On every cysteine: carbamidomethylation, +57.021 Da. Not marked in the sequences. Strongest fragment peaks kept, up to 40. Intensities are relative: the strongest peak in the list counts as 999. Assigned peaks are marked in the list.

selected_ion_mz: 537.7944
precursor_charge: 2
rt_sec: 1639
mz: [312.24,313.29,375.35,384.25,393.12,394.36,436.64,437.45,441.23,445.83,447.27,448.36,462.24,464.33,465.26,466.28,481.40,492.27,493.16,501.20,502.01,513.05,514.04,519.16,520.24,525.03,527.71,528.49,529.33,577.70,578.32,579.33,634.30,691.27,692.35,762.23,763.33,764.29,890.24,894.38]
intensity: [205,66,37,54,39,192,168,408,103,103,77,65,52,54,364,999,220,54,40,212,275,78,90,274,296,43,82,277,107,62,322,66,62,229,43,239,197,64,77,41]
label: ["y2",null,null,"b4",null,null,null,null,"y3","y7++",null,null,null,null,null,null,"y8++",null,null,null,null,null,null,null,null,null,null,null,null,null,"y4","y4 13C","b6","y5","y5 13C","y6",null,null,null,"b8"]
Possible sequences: {"LAQALHEMR[Label:13C(6)]": "99%"}
PTMs: a heavy SILAC label on R9
Mass error: -0.4 ppm
Explained intensity: 26%
Cleavages seen: 8 of 8
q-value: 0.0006
Taxon: Mus musculus
Observed mass: 1073.574 Da

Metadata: This sample is of Mus musculus origin. Recorded for this sample: strain: TtT/GF; material: cultured cells; silac mix: vehicle (light) and TGFβ (heavy); fraction: fraction 15. Cleaved with trypsin. Mass spectrometer: LTQ Orbitrap. Low-resolution MS/MS; allow 0.5 m/z on fragment masses.